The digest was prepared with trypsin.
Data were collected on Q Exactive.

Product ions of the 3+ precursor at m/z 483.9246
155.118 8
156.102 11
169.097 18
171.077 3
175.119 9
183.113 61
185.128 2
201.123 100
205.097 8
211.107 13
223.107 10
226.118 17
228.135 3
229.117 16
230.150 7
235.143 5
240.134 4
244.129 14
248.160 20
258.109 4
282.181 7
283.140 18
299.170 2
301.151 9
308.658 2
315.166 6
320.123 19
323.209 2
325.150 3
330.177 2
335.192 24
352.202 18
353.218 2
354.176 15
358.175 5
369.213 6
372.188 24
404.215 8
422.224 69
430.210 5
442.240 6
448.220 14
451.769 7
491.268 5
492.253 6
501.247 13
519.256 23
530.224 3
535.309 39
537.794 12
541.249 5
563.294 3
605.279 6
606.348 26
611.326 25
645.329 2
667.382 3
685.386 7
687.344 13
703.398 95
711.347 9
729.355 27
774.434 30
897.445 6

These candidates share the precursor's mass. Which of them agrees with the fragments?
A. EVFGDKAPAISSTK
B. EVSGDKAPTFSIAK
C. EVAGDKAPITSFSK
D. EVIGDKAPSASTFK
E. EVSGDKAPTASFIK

Option: A; peptide: EVFGDKAPAISSTK.

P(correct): 99%
Peaks accounted for: [(248.160, "y2"), (335.192, "y3"), (422.224, "y4"), (535.309, "y5"), (606.348, "y6"), (703.398, "y7"), (352.202, "y7 2+"), (774.434, "y8"), (451.769, "y9 2+"), (537.794, "y11 2+"), (611.326, "y12 2+"), (229.117, "b2"), (230.150, "y2-H2O"), (404.215, "y4-H2O"), (685.386, "y7-H2O"), (211.107, "b2-H2O"), (358.175, "b3-H2O"), (530.224, "b5-H2O"), (729.355, "b7-H2O"), (897.445, "b9-H2O"), (201.123, "a2"), (169.097, "internal AP"), (185.128, "internal AI"), (205.097, "internal FG"), (240.134, "internal APA"), (244.129, "internal DK"), (282.181, "internal PAI"), (301.151, "internal GDK"), (315.166, "internal DKA"), (320.123, "internal FGD"), (353.218, "internal APAI"), (369.213, "internal PAIS"), (372.188, "internal GDKA"), (448.220, "internal FGDK")]